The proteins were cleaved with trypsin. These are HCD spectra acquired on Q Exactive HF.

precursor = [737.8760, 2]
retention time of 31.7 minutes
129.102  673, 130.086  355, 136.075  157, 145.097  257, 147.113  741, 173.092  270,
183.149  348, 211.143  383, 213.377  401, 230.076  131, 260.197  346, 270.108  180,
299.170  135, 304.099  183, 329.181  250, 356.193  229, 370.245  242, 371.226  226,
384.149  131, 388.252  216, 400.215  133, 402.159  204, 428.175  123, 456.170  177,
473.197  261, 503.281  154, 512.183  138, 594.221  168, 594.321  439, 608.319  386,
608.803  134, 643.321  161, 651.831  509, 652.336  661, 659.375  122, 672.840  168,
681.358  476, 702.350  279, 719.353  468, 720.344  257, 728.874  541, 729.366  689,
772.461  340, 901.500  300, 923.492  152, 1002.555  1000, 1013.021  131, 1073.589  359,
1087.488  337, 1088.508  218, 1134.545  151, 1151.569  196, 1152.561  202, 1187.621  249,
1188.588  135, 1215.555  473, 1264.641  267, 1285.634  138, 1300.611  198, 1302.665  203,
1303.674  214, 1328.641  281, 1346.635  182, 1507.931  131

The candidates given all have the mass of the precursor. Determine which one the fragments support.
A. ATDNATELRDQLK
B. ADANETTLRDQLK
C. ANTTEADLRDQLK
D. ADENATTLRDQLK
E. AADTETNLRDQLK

A = ATDNATELRDQLK. b and y ions matched in the spectrum: 20 for A, 10 for B, 10 for C, 10 for D and 10 for E.

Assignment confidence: 99%
Peak annotations: 147.113 y1, 260.197 y2, 388.252 y3, 503.281 y4, 659.375 y5, 772.461 y6, 901.500 y7, 1002.555 y8, 1073.589 y9, 1187.621 y10, 594.321 y10++, 1302.665 y11, 651.831 y11++, 702.350 y12++, 173.092 b2, 402.159 b4, 473.197 b5, 1087.488 b10, 1215.555 b11, 1328.641 b12, 129.102 y1-H2O, 130.086 y1-NH3, 370.245 y3-H2O, 371.226 y3-NH3, 1285.634 y11-NH3, 643.321 y11-NH3++, 270.108 b3-H2O, 384.149 b4-H2O, 456.170 b5-NH3, 145.097 a2, 728.874 precursor-H2O++, 729.366 precursor-NH3++, 230.076 int(DN), 652.336 y11++ 13C, 1303.674 y11 13C